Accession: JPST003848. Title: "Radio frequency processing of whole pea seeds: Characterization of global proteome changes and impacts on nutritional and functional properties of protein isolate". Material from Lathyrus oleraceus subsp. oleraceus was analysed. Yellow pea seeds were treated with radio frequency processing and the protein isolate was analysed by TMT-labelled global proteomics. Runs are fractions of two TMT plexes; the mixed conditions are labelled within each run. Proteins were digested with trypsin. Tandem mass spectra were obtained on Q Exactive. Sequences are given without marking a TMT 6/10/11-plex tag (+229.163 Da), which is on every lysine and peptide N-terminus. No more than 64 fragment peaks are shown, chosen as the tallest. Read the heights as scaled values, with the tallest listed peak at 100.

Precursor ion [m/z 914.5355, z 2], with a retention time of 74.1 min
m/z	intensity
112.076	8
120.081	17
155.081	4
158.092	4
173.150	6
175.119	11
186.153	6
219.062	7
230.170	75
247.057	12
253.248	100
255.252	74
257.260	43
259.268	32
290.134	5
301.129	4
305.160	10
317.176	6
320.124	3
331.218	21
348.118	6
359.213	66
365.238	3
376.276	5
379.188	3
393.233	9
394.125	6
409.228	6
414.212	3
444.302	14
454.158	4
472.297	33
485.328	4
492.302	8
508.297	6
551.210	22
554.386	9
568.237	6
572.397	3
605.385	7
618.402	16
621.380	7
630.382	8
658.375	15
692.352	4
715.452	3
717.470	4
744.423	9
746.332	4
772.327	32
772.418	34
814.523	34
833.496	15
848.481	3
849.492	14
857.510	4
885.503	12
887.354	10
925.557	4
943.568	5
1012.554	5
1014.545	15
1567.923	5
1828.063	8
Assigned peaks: 230.170 = intact tag, 331.218 = a1, 359.213 = b1, 414.212 = internal IWN, 444.302 = a2, 472.297 = b2, 554.386 = internal PVK, 618.402 = y3, 630.382 = a3, 658.375 = b3, 717.470 = y4, 744.423 = a4, 772.418 = b4, 814.523 = y5, 857.510 = a5, 885.503 = b5, 925.557 = y6-H2O, 943.568 = y6, 1014.545 = b6, 1567.923 = b9, 1828.063 = p
Peptide call: EIWNIEPVKLE (99%)
Modifications: only the fixed ones
Molecular formula: C80[13C]8H140N16[15N]2O23
Mass error: +0.9 ppm
Explained intensity: 42%
Backbone bonds with an ion: 9 of 10
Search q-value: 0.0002
Source protein: Alpha-1,4 glucan phosphorylase (KIW84_011729, A0A9D5BFS4)
Residues: 985-995
Taxon: Pisum sativum
Precursor neutral mass: 1827.056 Da